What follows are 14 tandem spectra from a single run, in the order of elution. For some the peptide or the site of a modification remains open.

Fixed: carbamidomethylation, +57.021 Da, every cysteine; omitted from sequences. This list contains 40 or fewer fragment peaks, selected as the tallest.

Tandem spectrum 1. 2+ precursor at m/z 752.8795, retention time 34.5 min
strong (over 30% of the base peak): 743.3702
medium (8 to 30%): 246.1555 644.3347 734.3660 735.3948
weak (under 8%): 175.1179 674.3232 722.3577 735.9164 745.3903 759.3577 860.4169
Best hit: ASEISRDRVEDAR with an M+1 precursor, likely
Peak annotations: 175.1179 y1, 246.1555 y2, 644.3347 b6, 743.3702 precursor-H2O^2, 745.3903 y6, 759.3577 b7, 860.4169 y7

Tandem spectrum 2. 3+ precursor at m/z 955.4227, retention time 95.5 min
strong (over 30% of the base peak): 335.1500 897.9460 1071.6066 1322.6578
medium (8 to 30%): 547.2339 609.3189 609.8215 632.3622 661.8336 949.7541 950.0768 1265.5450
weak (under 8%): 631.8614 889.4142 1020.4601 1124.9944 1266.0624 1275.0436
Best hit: TTLNGEGLQHEDGHSHMMAGTIPN(+0.98)CR, possible
Peak annotations: 335.1500 y2, 547.2339 y4, 889.4142 y8, 949.7541 precursor-NH3^3, 1020.4601 y9, 1124.9944 y20^2, 1265.5450 b24^2, 1275.0436 y23^2

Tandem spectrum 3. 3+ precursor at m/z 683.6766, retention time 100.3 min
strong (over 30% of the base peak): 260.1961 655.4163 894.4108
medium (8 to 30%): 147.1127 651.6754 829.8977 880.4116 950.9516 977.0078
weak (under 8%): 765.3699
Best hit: MVRDEEASRLVNEEELK with an M+2 precursor, likely; or M(+15.99)VREEEAGRLVNEEELK with an M+2 precursor, unlikely
Peak annotations for the leading candidate: 147.1127 y1, 260.1961 y2, 765.3699 b13^2, 829.8977 b14^2, 894.4108 b15^2, 950.9516 b16^2

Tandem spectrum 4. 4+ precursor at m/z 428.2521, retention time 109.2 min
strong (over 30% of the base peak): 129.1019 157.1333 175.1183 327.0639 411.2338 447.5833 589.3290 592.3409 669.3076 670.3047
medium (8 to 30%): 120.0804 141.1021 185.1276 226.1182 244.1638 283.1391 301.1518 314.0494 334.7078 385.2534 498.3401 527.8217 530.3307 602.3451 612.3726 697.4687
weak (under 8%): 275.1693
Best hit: GVIVHYGGQTPLKLAR with an M+1 precursor, likely
Peak annotations: 129.1019 a2, 175.1183 y1, 447.5833 y12^3, 602.3451 y11^2, 697.4687 y6

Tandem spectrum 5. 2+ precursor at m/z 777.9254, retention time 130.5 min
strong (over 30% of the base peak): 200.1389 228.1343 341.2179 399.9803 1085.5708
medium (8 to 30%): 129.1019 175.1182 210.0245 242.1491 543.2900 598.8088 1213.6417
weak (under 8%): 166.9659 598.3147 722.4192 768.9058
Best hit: NLLQPEHLTVYAR with an M+1 precursor, probable
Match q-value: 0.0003
Peak annotations: 175.1182 y1, 200.1389 a2, 228.1343 b2, 242.1491 LQ internal, 341.2179 b3, 543.2900 y9^2, 598.3147 y10-H2O^2, 598.8088 y10-NH3^2, 722.4192 y6, 768.9058 precursor-NH3^2, 1085.5708 y9, 1213.6417 y10

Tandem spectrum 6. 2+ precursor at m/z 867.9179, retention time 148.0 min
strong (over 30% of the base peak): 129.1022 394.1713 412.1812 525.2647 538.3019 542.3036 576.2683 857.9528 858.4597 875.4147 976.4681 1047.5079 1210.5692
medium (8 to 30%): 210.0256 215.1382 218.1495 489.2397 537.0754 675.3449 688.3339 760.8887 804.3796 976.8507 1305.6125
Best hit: Q(-17.03)GVSGLYATAEVSGEQR, likely
Peak annotations: 394.1713 b5-H2O, 412.1812 b5, 489.2397 y4, 525.2647 b6, 576.2683 y5, 675.3449 y6, 688.3339 b7, 804.3796 y7, 875.4147 y8, 976.4681 y9, 1047.5079 y10, 1210.5692 y11

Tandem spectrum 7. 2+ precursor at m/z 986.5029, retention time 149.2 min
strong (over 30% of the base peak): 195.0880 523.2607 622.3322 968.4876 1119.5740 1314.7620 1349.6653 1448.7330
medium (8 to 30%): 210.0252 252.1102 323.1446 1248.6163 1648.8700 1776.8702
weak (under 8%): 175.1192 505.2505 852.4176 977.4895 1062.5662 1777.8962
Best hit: GHGASLVTEGPYSIEQLGR with an M+1 precursor, confident
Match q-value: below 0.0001
Peak annotations: 175.1192 y1, 195.0880 b2, 252.1102 b3, 323.1446 b4, 505.2505 b6-H2O, 523.2607 b6, 622.3322 b7, 852.4176 b9, 977.4895 precursor-NH3^2, 1062.5662 y9, 1119.5740 y10, 1248.6163 y11, 1349.6653 y12, 1448.7330 y13

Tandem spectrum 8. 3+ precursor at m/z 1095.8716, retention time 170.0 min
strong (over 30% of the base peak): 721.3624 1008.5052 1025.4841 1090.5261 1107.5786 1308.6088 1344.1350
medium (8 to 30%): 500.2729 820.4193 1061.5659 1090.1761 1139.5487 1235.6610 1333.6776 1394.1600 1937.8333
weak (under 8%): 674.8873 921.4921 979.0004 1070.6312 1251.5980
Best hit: VLESAVANAEHN(+0.98)EGADVDDLKVSTVFVNEGR, possible; or VLESAVAN(+0.98)AEHNEGADVDDLKVSTVFVNEGR, unlikely
Peak annotations for the leading candidate: 500.2729 b5, 674.8873 y12^2, 721.3624 y6, 820.4193 y7, 921.4921 y8, 1008.5052 y9, 1090.1761 precursor-NH3^3, 1107.5786 y10, 1139.5487 b22^2, 1235.6610 y11, 1251.5980 y23^2, 1308.6088 y24^2, 1344.1350 y25^2, 1937.8333 b19

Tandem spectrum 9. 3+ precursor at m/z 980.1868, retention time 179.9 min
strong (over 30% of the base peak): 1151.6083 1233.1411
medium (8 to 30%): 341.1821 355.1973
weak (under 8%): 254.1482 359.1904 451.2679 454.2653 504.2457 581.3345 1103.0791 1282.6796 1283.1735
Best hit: ISATVYPGGSGIVDIEREVNLGQPIHSK with an M+2 precursor, possible
Peak annotations: 254.1482 b3-H2O, 355.1973 y6^2, 359.1904 SATV internal, 454.2653 b5-H2O, 581.3345 y5, 1103.0791 y21^2, 1151.6083 y22^2, 1233.1411 y23^2, 1282.6796 y24^2, 1283.1735 y24^2 iso1

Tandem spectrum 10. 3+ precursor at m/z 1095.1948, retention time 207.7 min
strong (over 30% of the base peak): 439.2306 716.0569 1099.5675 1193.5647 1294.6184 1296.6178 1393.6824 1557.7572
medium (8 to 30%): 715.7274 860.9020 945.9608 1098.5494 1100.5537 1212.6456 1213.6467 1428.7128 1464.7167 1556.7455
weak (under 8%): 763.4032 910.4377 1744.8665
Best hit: SSYGVLRPFSSDPYYVAVTPDESFALDATK with an M+1 precursor, unlikely
Peak annotations: 763.4032 b7, 1193.5647 y11, 1294.6184 y12, 1296.6178 b12, 1393.6824 b13, 1464.7167 y14, 1556.7455 b14, 1557.7572 b14 iso1

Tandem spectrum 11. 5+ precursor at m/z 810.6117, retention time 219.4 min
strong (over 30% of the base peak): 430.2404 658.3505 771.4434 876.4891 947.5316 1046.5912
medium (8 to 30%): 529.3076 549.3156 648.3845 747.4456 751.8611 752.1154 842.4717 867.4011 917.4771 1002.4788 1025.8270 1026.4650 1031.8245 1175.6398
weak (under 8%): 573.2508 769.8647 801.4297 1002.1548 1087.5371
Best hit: QHFADRFGDLPGTAVHFFDASTHPLGQAALAIEVPSAR with an M+2 precursor, possible
Peak annotations: 430.2404 y4, 529.3076 y5, 549.3156 y11^2, 658.3505 y6, 842.4717 y8

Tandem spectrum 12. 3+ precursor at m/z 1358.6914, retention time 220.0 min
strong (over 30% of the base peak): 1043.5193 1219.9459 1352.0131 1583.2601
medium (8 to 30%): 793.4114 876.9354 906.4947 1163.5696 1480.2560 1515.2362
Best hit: TVVDGIAHIHASFNNTIVTITDRQGNALSWATSGGSGFR with an M+3 precursor, unlikely; or TVVDGIAHIHASFNNTIVTITDRQGN(+0.98)ALSWATSGGSGFR with an M+2 precursor, unlikely
Peak annotations for the leading candidate: 793.4114 b8, 906.4947 b9, 1352.0131 precursor-NH3^3, 1480.2560 b28^2, 1583.2601 y30^2

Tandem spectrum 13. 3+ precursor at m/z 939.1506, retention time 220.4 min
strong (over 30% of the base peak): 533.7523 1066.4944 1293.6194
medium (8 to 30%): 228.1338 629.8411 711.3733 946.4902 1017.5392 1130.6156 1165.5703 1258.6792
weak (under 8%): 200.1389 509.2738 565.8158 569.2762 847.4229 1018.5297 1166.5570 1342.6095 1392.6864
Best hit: VTDRFLDVALQYVGAVPYDECVRK with an M+2 precursor, probable
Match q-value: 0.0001
Peak annotations: 228.1338 VGA internal, 509.2738 b9^2, 533.7523 y8^2, 565.8158 b10^2, 629.8411 b11^2, 711.3733 b12^2, 847.4229 b7, 946.4902 b8, 1017.5392 b9, 1066.4944 y8, 1130.6156 b10, 1165.5703 y9, 1258.6792 b11, 1293.6194 y11, 1392.6864 y12

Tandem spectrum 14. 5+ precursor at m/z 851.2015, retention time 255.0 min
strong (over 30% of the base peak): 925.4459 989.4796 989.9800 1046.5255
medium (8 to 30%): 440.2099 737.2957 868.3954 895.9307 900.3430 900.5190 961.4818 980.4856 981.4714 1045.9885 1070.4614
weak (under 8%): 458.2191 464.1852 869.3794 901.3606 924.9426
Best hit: ELETALLDNEADIAVHSMKDVPMDFPEGLGLYCICER with an M+1 precursor, possible
Peak annotations: 464.1852 y3, 737.2957 y5, 981.4714 b9-H2O, 1070.4614 y8

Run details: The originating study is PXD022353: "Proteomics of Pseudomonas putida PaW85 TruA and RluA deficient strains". The sample originates from Pseudomonas putida KT2440. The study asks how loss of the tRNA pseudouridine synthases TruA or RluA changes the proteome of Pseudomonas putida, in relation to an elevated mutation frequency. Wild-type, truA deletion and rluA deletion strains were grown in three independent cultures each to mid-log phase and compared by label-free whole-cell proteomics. Cells grown in M9 glucose + casamino acids to mid-log (OD580 ~1.0); whole-cell proteome trypsin digested; label-free LC-MS/MS on Agilent 1200 nanoLC with LTQ Orbitrap XL; MaxQuant/Perseus quantification. Conditions of this sample: strain: PaW85 (KT2440 isogenic); material: whole cells; genotype: wild type; medium: M9 glucose + casamino acids; time: mid-log phase. Digestion of the proteins employed trypsin. The peptides were measured on LTQ Orbitrap XL.